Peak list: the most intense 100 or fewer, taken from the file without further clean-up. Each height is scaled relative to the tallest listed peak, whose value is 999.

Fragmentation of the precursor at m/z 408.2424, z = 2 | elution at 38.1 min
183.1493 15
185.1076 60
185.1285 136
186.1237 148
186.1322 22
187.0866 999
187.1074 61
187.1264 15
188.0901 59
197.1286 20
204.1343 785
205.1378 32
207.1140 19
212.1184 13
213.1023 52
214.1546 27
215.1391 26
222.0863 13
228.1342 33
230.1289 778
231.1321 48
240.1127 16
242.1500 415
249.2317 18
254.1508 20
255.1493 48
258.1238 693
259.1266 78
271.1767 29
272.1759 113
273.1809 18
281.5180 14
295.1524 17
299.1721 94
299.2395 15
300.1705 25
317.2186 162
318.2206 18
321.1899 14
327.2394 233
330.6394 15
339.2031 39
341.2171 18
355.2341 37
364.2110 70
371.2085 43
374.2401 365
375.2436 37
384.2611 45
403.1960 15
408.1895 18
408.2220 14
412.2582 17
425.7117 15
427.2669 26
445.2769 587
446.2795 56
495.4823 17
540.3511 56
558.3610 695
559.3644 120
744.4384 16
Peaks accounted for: y2 +GK = 204.1343 | y3 +I = 317.2186 | y4 +G = 374.2401 | y5 +A = 445.2769 | y6 +I = 558.3610 | y7 +W = 744.4384 | b2 +AW = 258.1238 | b3 +I = 371.2085 | y2-H2O = 186.1237 | y2-NH3 = 187.1074 | y7-NH3^2+ = 364.2110 | b2-H2O = 240.1127 | a2 = 230.1289 | internal-IA = 185.1285 | internal-GIG = 228.1342 | internal-IAG = 242.1500 | internal-WI-CO = 272.1759 | internal-AGIG = 299.1721 | internal-WI = 300.1705 | internal-IAGI = 355.2341 | internal-IA isotope = 186.1322 | y2 isotope = 205.1378 | a2 isotope = 231.1321 | b2 isotope = 259.1266 | internal-WI-CO isotope = 273.1809 | y3 isotope = 318.2206 | y4 isotope = 375.2436 | y5 isotope = 446.2795 | y6 isotope = 559.3644
Peptide call: AWIAGIGK (almost certain, 99%)
Precursor mass error: +0.2 ppm
Explained intensity: 74%
Bond coverage: 6 of 7
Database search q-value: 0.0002
Species: Chlorobaculum tepidum

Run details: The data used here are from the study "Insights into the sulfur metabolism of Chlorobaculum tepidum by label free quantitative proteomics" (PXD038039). This one is from Chlorobaculum tepidum TLS. Conditions of this sample: material: extracellular sulfur globules; time: 20 hours post incubation. The digestion used trypsin. Fragmentation mode: HCD.